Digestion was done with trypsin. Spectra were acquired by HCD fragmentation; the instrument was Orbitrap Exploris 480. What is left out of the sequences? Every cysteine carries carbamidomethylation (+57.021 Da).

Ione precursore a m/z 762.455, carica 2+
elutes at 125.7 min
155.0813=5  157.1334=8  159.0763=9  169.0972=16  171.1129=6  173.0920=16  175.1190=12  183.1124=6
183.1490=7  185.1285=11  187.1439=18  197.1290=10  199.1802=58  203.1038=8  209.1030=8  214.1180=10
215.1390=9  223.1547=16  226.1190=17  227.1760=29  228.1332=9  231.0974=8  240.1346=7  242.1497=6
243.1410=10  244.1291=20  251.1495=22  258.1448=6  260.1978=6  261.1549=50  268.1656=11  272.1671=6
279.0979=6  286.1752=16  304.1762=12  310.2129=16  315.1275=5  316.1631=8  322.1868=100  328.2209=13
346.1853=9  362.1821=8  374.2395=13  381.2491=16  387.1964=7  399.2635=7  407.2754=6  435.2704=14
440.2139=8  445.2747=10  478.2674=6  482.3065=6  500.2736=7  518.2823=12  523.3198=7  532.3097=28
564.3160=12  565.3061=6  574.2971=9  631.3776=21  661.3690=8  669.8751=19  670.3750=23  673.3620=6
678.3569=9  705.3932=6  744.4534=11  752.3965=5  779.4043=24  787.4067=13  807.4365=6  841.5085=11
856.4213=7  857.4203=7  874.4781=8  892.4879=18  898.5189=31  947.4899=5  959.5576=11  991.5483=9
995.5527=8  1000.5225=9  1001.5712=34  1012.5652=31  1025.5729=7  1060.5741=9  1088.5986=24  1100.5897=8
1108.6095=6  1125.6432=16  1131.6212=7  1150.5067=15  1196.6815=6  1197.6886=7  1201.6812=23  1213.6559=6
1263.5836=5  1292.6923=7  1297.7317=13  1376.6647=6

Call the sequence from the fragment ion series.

Taking the precursor at m/z 762.455 with its charge of 2+, we get a neutral mass of 1522.895 Da.

With water plus a proton (19.018) as the starting point, the y ladder from the C-terminus reads:
y ion 518.2823: +499.2645 = unidentified residues
y ion 631.3776: +113.0953 = L/I
y ion 744.4534: +113.0758 = L/I
y ion 841.5085: +97.0551 = P
y ion 898.5189: +57.0104 = G
y ion 1012.5652: +114.0463 = N
y ion 1125.6432: +113.0780 = L/I
y ion 1196.6815: +71.0383 = A
y ion 1297.7317: +101.0502 = T
The whole peptide (MH+) lies 226.17 above the last y ion, matching a mass that would fit L/I + L/I

The b-ion series, read from the N-terminus, with a start of 1.007 (one proton):
b2 227.1760: +226.1687 = a mass that would fit L/I + L/I
b3 328.2209: +101.0449 = T
b4 399.2635: +71.0426 = A

Reading, N- to C-terminus: [226.1687 Da]TALNGPLL[499.2645 Da] (unresolved stretches are given as masses). Leu and Ile weigh the same, so both are written L.

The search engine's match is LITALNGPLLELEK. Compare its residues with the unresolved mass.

LI weighs 226.168, for the gap of 226.1687.
ELEK weighs 499.264, for the gap of 499.2645.
Whole peptide: calculated 1522.897 Da, measured 1522.895.

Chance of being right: 0.99
Peak assignments: 518.2823 y4, 631.3776 y5 +L, 744.4534 y6 +L, 841.5085 y7 +P, 898.5189 y8 +G, 1012.5652 y9 +N, 1125.6432 y10 +L, 1196.6815 y11 +A, 1297.7317 y12 +T, 227.1760 b2 +LI, 328.2209 b3 +T, 399.2635 b4 +A, 258.1448 y2-H2O, 500.2736 y4-H2O, 995.5527 y9-NH3, 1108.6095 y10-NH3, 310.2129 b3-H2O, 381.2491 b4-H2O, 199.1802 a2, 268.1656 GPL internal, 286.1752 ITA internal, 1197.6886 y11 isotope